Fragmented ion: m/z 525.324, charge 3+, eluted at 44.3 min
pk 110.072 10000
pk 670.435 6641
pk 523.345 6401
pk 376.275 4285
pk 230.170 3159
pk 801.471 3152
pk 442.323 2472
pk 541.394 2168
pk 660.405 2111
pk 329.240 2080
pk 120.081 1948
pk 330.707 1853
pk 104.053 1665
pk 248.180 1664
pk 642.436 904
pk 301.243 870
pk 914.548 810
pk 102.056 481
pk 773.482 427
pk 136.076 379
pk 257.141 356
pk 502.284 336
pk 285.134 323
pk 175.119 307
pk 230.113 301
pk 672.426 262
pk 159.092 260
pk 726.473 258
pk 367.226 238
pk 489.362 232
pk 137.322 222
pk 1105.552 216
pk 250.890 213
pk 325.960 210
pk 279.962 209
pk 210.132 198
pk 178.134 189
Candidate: (+229.16)-VIVEMIHFK(+229.16), 99%
Modifications: a TMT 6/10/11-plex tag on the N-terminus and a TMT 6/10/11-plex tag on K9; Chemical formula: C69[13C]8H126N14[15N]2O16S; Backbone bonds with an ion: 8 of 8; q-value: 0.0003; Protein: Stanniocalcin-2 (STC2, O76061); Location: 155-163; Observed mass: 1572.950 Da
Fragment ions:
| m/z | ion |
|---|---|
| 376.275 | y1 |
| 523.345 | y2 |
| 660.405 | y3 |
| 330.707 | y3++ |
| 773.482 | y4 |
| 329.240 | b1 |
| 442.323 | b2 |
| 541.394 | b3 |
| 670.435 | b4 |
| 801.471 | b5 |
| 914.548 | b6 |
| 301.243 | a1 |
| 642.436 | a4 |
| 257.141 | internal HF-CO |
| 285.134 | internal HF |
| 102.056 | imm E |
| 104.053 | imm M |
| 110.072 | imm H |
| 120.081 | imm F |
| 230.170 | cleaved tag |

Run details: Sample source (organism): Homo sapiens. The proteins underwent trypsin digestion. MS2 spectra: HCD, acquired on Q Exactive.